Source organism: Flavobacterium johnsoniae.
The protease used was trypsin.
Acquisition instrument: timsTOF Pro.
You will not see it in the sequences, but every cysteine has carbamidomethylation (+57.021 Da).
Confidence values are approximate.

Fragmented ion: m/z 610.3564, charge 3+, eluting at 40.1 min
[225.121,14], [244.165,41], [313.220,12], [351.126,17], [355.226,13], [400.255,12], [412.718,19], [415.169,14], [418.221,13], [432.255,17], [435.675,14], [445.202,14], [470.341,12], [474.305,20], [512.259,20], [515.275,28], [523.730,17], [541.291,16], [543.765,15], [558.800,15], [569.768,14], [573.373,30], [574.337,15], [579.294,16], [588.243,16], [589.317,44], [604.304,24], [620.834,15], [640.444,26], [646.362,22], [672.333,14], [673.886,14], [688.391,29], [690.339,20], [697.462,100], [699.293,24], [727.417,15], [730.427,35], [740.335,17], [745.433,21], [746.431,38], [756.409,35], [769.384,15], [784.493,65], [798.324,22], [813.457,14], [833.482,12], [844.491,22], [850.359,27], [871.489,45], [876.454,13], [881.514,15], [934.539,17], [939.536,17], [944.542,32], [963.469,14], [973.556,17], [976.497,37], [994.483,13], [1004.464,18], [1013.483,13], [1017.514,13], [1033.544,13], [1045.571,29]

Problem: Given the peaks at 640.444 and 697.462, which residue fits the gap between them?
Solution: The spacing of 57.018 matches glycine (G), whose residue mass is 57.021.

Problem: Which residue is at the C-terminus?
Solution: Lysine (K)

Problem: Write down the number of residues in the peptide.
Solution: It contains 18 residues.

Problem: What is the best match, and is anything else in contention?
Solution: FKVVVDGVNSSGGIIIPK
Confidence in the match: 99%

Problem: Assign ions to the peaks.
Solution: 697.46 (y7); 784.49 (y8); 244.17 (y2); 573.37 (b5); 688.39 (b6); 1045.57 (b10); 640.44 (y6); 844.49 (b8); 745.43 (b7); 474.31 (b4); 727.42 (b7-H2O); 470.34 (y4)